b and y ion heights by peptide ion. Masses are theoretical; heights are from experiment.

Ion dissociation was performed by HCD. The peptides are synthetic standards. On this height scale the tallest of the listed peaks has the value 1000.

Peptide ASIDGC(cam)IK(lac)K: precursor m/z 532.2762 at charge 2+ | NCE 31
992.508/23 "y8"
917.440/8 "b8"
677.365/236 "y5"
460.313/311 "y3"
396.700/15 "y6++"
387.187/178 "b4"
347.229/840 "y2"
339.186/44 "y5++"
159.076/1000 "b2"
147.113/659 "y1"

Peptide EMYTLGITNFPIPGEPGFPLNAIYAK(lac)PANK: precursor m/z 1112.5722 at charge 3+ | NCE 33
1672.906/83 "y15"
1371.763/356 "y12"
1274.710/27 "y11"
1267.603/31 "b11"
1170.550/110 "b10"
1161.626/164 "y10"
1047.583/125 "y9"
978.515/84 "y18++"
976.546/135 "y8"
909.439/24 "b8"
863.462/319 "y7"
836.956/125 "y15++"
808.391/81 "b7"
700.399/174 "y6"
695.307/90 "b6"
686.385/48 "y12++"
629.362/212 "y5"
581.317/23 "y10++"
525.201/39 "b4"
429.246/1000 "y4"
424.154/21 "b3"
332.193/65 "y3"
261.156/149 "y2"
261.090/83 "b2"
147.113/83 "y1"

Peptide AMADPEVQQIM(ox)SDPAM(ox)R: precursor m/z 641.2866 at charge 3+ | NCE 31
1307.608/24 "y11"
1208.540/246 "y10"
1083.514/19 "b10"
1080.481/415 "y9"
970.430/296 "b9"
952.423/137 "y8"
860.387/25 "y15++"
842.371/130 "b8"
839.339/729 "y7"
767.355/101 "y13++"
714.313/251 "b7"
692.303/246 "y6"
490.244/1000 "y4"
476.715/106 "y8++"
389.149/356 "b4"
322.154/261 "y2"
274.122/155 "b3"
245.626/84 "y4++"
203.085/943 "b2"
175.119/397 "y1"

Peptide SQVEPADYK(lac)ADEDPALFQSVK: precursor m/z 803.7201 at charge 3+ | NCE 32
1688.729/34 "b15"
1682.827/8 "y14"
1520.639/3 "b13"
1519.764/27 "y13"
1319.648/229 "y12"
1276.569/7 "b11"
1248.611/193 "y11"
1161.560/18 "y20++"
1161.542/18 "b10"
1133.584/80 "y10"
1132.024/16 "b20++"
1097.531/7 "y19++"
1090.505/80 "b9"
1082.490/14 "b19++"
1004.541/227 "y9"
983.476/36 "y17++"
934.949/10 "y16++"
899.431/11 "y15++"
890.389/139 "b8"
889.514/891 "y8"
844.868/13 "b15++"
809.349/11 "b14++"
792.461/137 "y7"
727.326/81 "b7"
721.424/224 "y6"
660.328/24 "y12++"
612.299/43 "b6"
608.340/342 "y5"
541.262/84 "b5"
461.272/297 "y4"
445.261/350 "y8++"
444.209/387 "b4"
333.213/197 "y3"
315.166/423 "b3"
304.674/2 "y5++"
246.181/46 "y2"
216.098/1000 "b2"
147.113/194 "y1"

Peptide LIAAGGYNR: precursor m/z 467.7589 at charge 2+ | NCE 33
821.426/59 "y8"
708.342/1000 "y7"
637.305/259 "y6"
566.268/250 "y5"
509.247/39 "y4"
452.225/11 "y3"
411.217/2 "y8++"
369.250/3 "b4"
319.156/10 "y6++"
298.213/61 "b3"
289.162/10 "y2"
255.127/2 "y4++"
227.175/207 "b2"
175.119/64 "y1"

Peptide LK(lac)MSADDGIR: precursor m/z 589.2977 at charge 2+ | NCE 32
1064.504/81 "y9"
864.388/1000 "y8"
733.348/402 "y7"
718.344/11 "b6"
646.315/48 "y6"
575.278/59 "y5"
532.756/68 "y9++"
532.280/1 "b4"
502.242/13 "b9++"
460.251/215 "y4"
445.248/74 "b3"
417.189/3 "b7++"
345.224/219 "y3"
323.661/7 "y6++"
314.207/456 "b2"
288.203/21 "y2"
288.143/13 "y5++"
175.119/133 "y1"